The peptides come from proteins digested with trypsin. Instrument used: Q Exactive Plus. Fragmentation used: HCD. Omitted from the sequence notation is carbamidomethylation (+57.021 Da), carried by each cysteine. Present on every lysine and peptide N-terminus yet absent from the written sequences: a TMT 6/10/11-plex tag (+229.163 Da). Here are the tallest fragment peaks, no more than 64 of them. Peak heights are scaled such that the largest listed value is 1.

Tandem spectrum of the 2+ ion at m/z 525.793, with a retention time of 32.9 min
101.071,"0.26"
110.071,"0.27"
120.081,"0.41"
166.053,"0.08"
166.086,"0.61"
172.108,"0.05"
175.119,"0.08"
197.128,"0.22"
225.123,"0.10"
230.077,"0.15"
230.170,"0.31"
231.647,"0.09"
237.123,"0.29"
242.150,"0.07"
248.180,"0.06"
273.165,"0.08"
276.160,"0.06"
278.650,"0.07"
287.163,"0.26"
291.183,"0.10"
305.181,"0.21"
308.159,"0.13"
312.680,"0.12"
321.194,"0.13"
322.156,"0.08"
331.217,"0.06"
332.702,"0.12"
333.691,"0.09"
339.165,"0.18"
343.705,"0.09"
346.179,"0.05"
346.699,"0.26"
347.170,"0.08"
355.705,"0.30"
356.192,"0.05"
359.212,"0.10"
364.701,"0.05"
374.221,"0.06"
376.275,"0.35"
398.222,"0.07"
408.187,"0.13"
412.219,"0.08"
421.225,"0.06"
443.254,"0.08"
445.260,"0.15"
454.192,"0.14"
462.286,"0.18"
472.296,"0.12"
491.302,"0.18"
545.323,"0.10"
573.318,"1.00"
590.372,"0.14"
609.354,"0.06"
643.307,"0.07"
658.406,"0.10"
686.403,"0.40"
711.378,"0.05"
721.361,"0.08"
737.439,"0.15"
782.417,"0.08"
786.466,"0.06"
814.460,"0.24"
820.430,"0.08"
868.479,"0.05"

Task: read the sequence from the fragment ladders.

The precursor sits at m/z 525.793 with charge 2+, so the neutral mass is 1049.571 Da.

b-ion ladder, read starting at the N-terminus, from a single proton (1.007):
b1 331.217: +330.210 = T with the terminal +229.16
b2 445.260: +114.043 = N
b3 573.318: +128.058 = Q
b4 686.403: +113.085 = L/I
b5 814.460: +128.057 = Q
Taking water and the last b ion from MH+ leaves 218.11 = a gap, perhaps A + F

That gives TNQLQ{218.11}; these steps do not settle the rest. Leu and Ile weigh the same, so both are written L.

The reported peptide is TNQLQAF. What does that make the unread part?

The gap of 218.11 is AF, calculated 218.106.
The whole peptide comes to 1049.571 Da, against 1049.571 measured.

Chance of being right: 99%
Fragment matches: [(101.071, "imm. Q"), (120.081, "imm. F"), (166.086, "y1"), (230.170, "cleaved tag"), (237.123, "y2"), (331.217, "b1"), (347.170, "y3-H2O"), (356.192, "int. NQL"), (445.260, "b2"), (545.323, "a3"), (573.318, "b3"), (658.406, "a4"), (686.403, "b4"), (786.466, "a5"), (814.460, "b5")]